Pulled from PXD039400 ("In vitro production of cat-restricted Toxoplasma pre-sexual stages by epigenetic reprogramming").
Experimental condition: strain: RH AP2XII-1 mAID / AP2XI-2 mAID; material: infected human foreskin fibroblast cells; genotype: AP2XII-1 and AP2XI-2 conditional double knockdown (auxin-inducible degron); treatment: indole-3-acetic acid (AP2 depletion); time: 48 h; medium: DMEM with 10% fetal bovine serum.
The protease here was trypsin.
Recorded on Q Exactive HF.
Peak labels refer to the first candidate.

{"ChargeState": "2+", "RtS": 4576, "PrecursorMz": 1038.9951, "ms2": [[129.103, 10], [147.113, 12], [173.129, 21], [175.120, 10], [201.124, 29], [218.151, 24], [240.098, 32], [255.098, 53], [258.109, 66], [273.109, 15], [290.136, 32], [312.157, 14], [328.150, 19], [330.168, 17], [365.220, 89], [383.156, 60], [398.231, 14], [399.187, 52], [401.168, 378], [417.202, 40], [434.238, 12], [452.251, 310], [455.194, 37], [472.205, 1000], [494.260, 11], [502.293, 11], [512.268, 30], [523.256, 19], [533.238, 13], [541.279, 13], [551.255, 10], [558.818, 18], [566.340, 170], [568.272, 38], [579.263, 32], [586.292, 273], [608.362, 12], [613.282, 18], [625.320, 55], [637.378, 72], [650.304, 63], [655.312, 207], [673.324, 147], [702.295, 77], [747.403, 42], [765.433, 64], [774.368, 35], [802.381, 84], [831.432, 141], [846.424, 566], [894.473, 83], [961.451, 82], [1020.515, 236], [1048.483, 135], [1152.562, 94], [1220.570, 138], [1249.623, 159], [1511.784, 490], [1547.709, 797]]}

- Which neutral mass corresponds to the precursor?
  By the relation M = (m/z − 1.00728) × 2, M is 2075.976 Da.

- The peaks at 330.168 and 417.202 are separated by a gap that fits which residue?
  Between the peaks lies a gap of 87.034, matching serine (S), for which the residue mass is 87.032.

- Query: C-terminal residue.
  K (lysine).

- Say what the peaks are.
  y1 +K at 147.11; y5 at 579.26; y6 +A at 650.30; y8 +PV at 846.42; y9 +D at 961.45; y10 +S at 1048.48; y12 +TA at 1220.57; y15 +PET at 1547.71; y15 2+ at 774.37; b2 +SL at 201.12; b3 +E at 330.17; b4 +S at 417.20; y1-H2O at 129.10; y11-H2O 2+ at 551.26; b3-H2O at 312.16; b4-H2O at 399.19; b5-H2O at 512.27; a2 at 173.13; internal PET at 328.15; internal PVASEE at 613.28

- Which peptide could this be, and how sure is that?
  SLESLPETTASDPVASEESK
Estimated confidence: 0.99
Also possible: nothing close

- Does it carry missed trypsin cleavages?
  No missed sites.